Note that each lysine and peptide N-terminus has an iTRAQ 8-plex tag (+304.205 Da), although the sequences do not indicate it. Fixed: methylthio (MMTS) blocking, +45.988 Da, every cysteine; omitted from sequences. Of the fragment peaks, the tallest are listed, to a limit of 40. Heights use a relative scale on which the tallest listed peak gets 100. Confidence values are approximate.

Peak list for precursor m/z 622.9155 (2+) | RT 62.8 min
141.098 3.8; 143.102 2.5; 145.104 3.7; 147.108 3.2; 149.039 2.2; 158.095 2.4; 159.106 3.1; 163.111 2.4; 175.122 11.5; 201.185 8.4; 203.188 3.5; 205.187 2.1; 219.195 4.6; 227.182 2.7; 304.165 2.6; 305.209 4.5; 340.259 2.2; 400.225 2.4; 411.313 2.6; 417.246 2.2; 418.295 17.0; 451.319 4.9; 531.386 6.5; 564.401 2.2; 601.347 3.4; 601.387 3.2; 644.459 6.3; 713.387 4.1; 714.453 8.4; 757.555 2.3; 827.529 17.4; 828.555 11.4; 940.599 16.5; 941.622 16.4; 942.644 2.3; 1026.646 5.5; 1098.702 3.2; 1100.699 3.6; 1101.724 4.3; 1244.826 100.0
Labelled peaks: [(1244.826, "parent"), (827.529, "y7"), (418.295, "b1"), (175.122, "y1"), (714.453, "y6"), (531.386, "b2"), (644.459, "b3"), (304.165, "y2"), (158.095, "y1-17"), (400.225, "y3-17"), (757.555, "b4"), (340.259, "internal LIL"), (417.246, "y3")]
Leading candidate: LLILALER - almost certain, 99%
Molecular formula: C51[13C]7H105N14[15N]O14 | Monoisotopic mass: 1243.8171 Da | Error: -0.5 ppm | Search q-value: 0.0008 | From protein: Pre-mRNA-processing-splicing factor 8 (PRPF8, Q6P2Q9) | Protein positions: 838-845 | Precursor neutral mass: 1243.816 Da

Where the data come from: The sample originates from Homo sapiens. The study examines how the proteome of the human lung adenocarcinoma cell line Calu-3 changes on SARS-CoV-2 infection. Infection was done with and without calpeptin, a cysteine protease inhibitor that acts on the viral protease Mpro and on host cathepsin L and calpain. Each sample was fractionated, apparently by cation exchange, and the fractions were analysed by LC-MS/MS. Conditions of this sample: strain: Calu-3; material: cells. Proteins were proteolysed with trypsin. Acquisition instrument: TripleTOF 5600.